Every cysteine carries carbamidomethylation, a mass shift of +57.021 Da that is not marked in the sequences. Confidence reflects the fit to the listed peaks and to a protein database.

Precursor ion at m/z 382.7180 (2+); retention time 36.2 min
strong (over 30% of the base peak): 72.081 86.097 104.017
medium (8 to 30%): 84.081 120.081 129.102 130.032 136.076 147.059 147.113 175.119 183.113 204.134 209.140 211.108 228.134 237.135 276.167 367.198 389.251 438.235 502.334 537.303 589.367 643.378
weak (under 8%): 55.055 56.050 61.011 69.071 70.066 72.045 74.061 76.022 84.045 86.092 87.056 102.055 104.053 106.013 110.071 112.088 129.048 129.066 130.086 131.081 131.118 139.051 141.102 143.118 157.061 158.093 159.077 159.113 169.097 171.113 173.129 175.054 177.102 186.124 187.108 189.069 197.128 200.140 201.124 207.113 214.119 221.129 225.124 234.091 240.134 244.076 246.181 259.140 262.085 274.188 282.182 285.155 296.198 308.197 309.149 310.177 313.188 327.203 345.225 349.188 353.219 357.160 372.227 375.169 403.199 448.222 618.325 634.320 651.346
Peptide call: LNVAYGK - 0.99
Elemental formula: C35H57N9O10
Share of listed intensity explained: 50%
Bonds covered: 6 of 6
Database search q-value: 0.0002
Precursor neutral mass: 763.421 Da
Fragment matches: y1 = 147.113 | y2 = 204.134 | y3 = 367.198 | y4 = 438.235 | y5 = 537.303 | y6 = 651.346 | b2 = 228.134 | b3 = 327.203 | b6 = 618.325 | y1-H2O = 129.102 | y1-NH3 = 130.086 | y2-H2O = 186.124 | y2-NH3 = 187.108 | y3-H2O = 349.188 | y6-NH3 = 634.320 | b2-NH3 = 211.108 | b3-NH3 = 310.177 | a2 = 200.140 | internal-VA-CO = 143.118 | internal-VA = 171.113 | internal-NV = 214.119 | internal-NVA = 285.155 | internal-NVAY = 448.222 | imm(V) = 72.081 | imm(K-NH3) = 84.081 | imm(L/I) = 86.097 | imm(N) = 87.056 | imm(Y) = 136.076

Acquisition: Sample from Segatella baroniae B14. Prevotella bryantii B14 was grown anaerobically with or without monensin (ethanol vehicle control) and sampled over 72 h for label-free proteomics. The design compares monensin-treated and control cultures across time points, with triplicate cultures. Enzyme: trypsin. Spectra were recorded on Q Exactive HF using HCD fragmentation.